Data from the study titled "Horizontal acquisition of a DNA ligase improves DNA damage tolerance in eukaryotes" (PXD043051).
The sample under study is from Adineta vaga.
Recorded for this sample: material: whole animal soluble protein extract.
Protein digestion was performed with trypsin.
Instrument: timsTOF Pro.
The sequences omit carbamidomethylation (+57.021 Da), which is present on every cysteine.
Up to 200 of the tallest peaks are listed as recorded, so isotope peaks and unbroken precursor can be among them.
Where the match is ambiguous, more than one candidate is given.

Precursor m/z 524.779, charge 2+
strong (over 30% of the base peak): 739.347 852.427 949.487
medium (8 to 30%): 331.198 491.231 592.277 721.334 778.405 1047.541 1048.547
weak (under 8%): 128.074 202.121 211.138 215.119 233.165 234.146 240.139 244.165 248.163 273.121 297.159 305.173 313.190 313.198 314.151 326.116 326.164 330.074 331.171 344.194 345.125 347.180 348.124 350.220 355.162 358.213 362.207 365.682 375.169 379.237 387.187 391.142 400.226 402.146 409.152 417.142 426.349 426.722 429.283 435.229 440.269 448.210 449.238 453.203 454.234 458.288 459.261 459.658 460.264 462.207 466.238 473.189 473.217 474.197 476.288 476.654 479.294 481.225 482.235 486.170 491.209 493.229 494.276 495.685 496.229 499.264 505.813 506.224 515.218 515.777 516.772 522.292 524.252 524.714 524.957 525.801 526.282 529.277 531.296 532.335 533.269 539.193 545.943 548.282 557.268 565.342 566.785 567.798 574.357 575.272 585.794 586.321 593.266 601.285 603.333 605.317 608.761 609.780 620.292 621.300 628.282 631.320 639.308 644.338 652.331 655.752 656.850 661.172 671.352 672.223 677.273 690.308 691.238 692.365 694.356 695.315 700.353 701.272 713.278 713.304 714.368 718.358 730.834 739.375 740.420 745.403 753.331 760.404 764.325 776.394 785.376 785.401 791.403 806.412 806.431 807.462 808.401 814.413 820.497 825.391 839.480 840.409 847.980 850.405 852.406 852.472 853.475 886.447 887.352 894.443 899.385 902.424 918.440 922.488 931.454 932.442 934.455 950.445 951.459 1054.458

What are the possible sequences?
VPIFTCPSK (0.99)

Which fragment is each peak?
739.347 y6
949.487 y8
852.427 y7
592.277 y5
331.198 y3
491.231 y4
1048.547 p
721.334 y6-H2O
358.213 int(PIF)
459.261 int(PIFT)
473.217 y4-H2O
234.146 y2
391.142 int(FTC-H2O)
466.238 y8-H2O²⁺
313.190 y3-H2O
718.358 b6
460.264 int(PIFT) M+1
515.777 p-H2O²⁺
426.722 y7²⁺
362.207 int(IFT)
345.125 int(CPS)
409.152 int(FTC)
700.353 b6-H2O